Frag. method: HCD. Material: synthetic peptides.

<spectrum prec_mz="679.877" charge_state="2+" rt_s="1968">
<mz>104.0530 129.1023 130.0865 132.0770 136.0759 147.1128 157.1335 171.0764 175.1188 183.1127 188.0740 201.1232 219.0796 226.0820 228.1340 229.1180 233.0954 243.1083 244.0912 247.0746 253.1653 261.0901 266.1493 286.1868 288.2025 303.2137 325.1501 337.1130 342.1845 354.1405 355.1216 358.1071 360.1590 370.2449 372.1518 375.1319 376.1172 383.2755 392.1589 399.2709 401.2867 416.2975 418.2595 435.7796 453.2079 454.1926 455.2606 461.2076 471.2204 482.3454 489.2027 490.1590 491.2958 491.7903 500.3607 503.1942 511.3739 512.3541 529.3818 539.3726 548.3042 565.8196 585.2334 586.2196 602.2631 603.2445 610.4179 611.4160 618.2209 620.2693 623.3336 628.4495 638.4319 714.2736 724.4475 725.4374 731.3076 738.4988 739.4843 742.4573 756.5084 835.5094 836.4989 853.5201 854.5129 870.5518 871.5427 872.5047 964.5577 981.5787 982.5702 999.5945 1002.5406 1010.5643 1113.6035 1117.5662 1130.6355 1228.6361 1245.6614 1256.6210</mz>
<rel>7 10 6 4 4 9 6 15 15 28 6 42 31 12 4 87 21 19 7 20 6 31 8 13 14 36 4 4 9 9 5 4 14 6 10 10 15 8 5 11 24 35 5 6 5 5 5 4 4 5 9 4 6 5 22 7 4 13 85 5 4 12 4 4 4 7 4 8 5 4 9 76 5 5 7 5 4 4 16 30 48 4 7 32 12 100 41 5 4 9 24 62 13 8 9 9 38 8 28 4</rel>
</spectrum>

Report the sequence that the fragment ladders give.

Precursor m/z 679.877, charge 2+, neutral mass 1357.739 Da.

y ladder, starting at 19.018 for water plus a proton, read from the C-terminus:
y1 147.1128: +128.0950 = K
y2 303.2137: +156.1009 = R
y3 416.2975: +113.0838 = L/I
y4 529.3818: +113.0843 = L/I
y5 628.4495: +99.0677 = V
y6 756.5084: +128.0589 = Q
y7 870.5518: +114.0434 = N
y8 999.5945: +129.0427 = E
y9 1130.6355: +131.0410 = M
y10 1245.6614: +115.0259 = D
Taking the last y ion from MH+ leaves 113.09 = L/I

b-ion ladder, read starting at the N-terminus, from a single proton (1.007):
b2 229.1180: +228.1107 = a mass that would fit D + L/I, or E + V, or M + P
b3 360.1590: +131.0410 = M
b4 489.2027: +129.0437 = E
b5 603.2445: +114.0418 = N
b6 731.3076: +128.0631 = Q

The matched peptide reads LDMENQVLLRK and has a calculated mass of 1357.739 Da. The masses do not tell L from I, so that choice is not read from the ladders.

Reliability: secure
Marked peaks: y1 at 147.1128 | y2 at 303.2137 | y3 at 416.2975 | y4 at 529.3818 | y5 at 628.4495 | y6 at 756.5084 | y7 at 870.5518 | y7 2+ at 435.7796 | y8 at 999.5945 | y9 at 1130.6355 | y9 2+ at 565.8196 | y10 at 1245.6614 | y10 2+ at 623.3336 | b2 at 229.1180 | b3 at 360.1590 | b4 at 489.2027 | b5 at 603.2445 | b6 at 731.3076 | y1-H2O at 129.1023 | y1-NH3 at 130.0865 | y2-NH3 at 286.1868 | y3-NH3 at 399.2709 | y4-H2O at 511.3739 | y4-NH3 at 512.3541 | y6-NH3 at 739.4843 | y6-NH3 2+ at 370.2449 | y7-NH3 at 853.5201 | y8-H2O at 981.5787 | y8-NH3 at 982.5702 | y8-H2O 2+ at 491.2958 | y8-NH3 2+ at 491.7903 | y9-NH3 at 1113.6035 | y10-NH3 at 1228.6361 | b5-H2O at 585.2334 | b5-NH3 at 586.2196 | b6-NH3 at 714.2736 | a2 at 201.1232 | a4 at 461.2076 | internal DM-CO at 219.0796 | internal EN-H2O at 226.0820 | internal QV at 228.1340 | internal ME-CO at 233.0954 | internal NQ at 243.1083 | internal EN at 244.0912 | internal DM at 247.0746 | internal ME at 261.0901 | internal ENQ-H2O at 354.1405 | internal DME-H2O at 358.1071 | internal ENQ at 372.1518 | internal MEN at 375.1319 | internal DME at 376.1172 | internal LLR at 383.2755 | internal NQVL at 455.2606 | internal ENQV at 471.2204 | internal VLLR at 482.3454 | internal DMEN at 490.1590 | internal MENQ at 503.1942 | immonium M at 104.0530